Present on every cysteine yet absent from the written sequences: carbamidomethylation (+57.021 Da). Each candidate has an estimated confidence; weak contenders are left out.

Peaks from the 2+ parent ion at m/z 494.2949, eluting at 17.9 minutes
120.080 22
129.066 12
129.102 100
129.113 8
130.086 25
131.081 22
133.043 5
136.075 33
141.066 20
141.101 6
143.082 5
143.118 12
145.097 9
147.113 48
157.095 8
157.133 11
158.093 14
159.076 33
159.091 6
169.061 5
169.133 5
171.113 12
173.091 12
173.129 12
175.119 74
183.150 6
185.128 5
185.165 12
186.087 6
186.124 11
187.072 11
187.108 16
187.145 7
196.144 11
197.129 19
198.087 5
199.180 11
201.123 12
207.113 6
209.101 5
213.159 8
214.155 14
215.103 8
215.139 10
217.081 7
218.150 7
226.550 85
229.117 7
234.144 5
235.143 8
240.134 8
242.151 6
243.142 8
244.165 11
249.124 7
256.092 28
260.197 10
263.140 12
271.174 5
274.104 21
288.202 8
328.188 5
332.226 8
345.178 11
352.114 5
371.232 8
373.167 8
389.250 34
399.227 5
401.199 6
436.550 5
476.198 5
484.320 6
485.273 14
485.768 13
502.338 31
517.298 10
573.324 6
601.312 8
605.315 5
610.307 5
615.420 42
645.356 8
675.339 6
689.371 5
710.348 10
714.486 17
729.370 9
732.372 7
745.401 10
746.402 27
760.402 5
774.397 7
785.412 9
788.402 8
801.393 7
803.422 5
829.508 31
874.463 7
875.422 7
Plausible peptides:
1) GTDVLIGGKK (99%)
Mods: none; Calculated mass: 986.5760 Da; Mass error: -0.8 ppm; Bonds covered: 7 of 9; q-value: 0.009
Assigned peaks: 129.102 [y1-H2O]; 130.086 [y1-NH3]; 131.081 [a2]; 141.066 [b2-H2O]; 147.113 [y1]; 159.076 [b2]; 256.092 [b3-H2O]; 274.104 [b3]; 328.188 [internal DVL]; 332.226 [y3]; 345.178 [a4]; 373.167 [b4]; 389.250 [y4]; 502.338 [y5]; 615.420 [y6]; 714.486 [y7]; 829.508 [y8]

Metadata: Conditions of this sample: material: tomb wall material. Digestion was done with trypsin. The mass spectrometer used for acquisition was Orbitrap Exploris 480.